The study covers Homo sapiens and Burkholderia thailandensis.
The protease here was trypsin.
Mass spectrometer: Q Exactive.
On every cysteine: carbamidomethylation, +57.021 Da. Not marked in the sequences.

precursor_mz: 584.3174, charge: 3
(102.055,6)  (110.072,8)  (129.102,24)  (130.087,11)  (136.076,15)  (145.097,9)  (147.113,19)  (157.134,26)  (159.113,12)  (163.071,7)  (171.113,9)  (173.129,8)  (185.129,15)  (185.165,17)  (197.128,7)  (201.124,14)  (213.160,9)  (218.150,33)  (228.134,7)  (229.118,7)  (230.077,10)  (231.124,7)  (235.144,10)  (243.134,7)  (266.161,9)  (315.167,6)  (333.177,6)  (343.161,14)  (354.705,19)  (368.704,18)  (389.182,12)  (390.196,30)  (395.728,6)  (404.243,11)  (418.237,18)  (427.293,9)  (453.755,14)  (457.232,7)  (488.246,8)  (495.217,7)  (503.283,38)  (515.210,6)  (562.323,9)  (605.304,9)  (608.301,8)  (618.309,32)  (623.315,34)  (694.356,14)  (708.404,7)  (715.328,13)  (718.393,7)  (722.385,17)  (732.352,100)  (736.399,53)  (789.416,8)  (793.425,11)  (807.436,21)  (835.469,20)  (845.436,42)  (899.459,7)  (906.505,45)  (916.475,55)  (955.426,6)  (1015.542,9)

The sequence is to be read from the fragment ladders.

Precursor at m/z 584.3174 and 3+, hence neutral mass 1749.930 Da.

y series, C-terminal end first, starting from the mass of water plus a proton (19.018):
y1 147.113: +128.095 = K
y2 218.150: +71.037 = A
y3 333.177: +115.027 = D
y4 390.196: +57.019 = G
y5 503.283: +113.087 = L/I
y6 618.309: +115.026 = D
y7 732.352: +114.043 = N
y8 845.436: +113.084 = L/I
y9 916.475: +71.039 = A
y10 1015.542: +99.067 = V
What is left from the last y ion to MH+: 735.40 = unidentified residues

Reading from the N-terminal end, the b series starts at a proton (1.007):
b2 266.161: +265.154 = a gap that fits H + K (order open)
b 623.315: +357.154 = unidentified residues
b 736.399: +113.084 = L/I
b 835.469: +99.070 = V
b 906.505: +71.036 = A

So far the sequence reads [gap 265.154][gap 357.154]LVALNDLGDAK, with masses in place of the unread parts. Leu and Ile weigh the same, so both are written L.

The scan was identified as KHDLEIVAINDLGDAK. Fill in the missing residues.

The gap of 265.154 is KH, calculated 265.154.
The gap of 357.154 is DLE, calculated 357.154.
The peptide's calculated mass is 1749.926 Da.

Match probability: 0.99
Matched peaks:
ion	m/z
y7	732.352
y9	916.475
b6	736.399
b8	906.505
y8	845.436
y5	503.283
b5	623.315
y2	218.150
y6	618.309
y4	390.196
internal AI-CO	157.134
y1-H2O	129.102
b7	835.469
y1	147.113
b6++	368.704
b7++	418.237
internal IV-CO	185.165
internal AI	185.129
y2-NH3	201.124
internal IND	343.161
b8++	453.755
y7-NH3	715.328
y1-NH3	130.087
internal ND	230.077
internal VA	171.113
b5-H2O	605.304
y10	1015.542
b2	266.161
internal IV	213.160
immonium H	110.072
internal LE	243.134
internal IN	228.134
internal DL	229.118
b6-H2O	718.393
a6	708.404
internal HDLE	495.217
y3-H2O	315.167
y3	333.177
immonium E	102.055